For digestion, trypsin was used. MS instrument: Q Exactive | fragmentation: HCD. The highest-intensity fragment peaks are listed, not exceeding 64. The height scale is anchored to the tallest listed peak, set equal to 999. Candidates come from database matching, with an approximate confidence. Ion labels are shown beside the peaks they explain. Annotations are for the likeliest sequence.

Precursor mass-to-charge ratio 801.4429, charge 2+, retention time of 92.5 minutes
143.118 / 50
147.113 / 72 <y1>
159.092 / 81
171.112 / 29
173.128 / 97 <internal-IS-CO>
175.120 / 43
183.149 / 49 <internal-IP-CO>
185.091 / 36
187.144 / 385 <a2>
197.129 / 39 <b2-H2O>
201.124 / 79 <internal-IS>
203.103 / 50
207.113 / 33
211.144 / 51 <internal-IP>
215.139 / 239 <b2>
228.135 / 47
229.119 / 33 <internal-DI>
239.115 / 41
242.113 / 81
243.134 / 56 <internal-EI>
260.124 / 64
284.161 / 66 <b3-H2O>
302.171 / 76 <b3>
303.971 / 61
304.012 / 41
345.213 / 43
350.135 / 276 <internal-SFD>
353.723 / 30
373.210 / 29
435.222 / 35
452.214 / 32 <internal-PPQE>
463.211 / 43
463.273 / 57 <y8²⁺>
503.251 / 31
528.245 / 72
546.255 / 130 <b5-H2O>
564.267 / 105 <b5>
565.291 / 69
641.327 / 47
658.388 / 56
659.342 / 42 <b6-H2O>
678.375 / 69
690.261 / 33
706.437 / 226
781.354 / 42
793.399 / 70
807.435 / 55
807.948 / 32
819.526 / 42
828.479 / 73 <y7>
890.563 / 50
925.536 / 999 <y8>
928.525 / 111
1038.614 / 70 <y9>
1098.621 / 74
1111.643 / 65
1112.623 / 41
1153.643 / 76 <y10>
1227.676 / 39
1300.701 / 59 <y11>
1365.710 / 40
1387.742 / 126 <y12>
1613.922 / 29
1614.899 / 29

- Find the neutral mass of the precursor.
  The m/z less the proton mass (1.00728), all multiplied by 2, is 1600.871 Da.

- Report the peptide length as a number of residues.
  14 residues long.

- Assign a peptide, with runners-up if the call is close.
  TISFDIPPQEILTK
Probability correct: 99%
Likely also present: TTGIVM(+15.99)DSGDGVTHTVPIYEGYALPHAILR, 4+, precursor 800.66. Ions: 175.120: y1 | 203.103: b2 | 260.124: b3 | 373.210: b4 | 706.437: y6 | 890.563: y8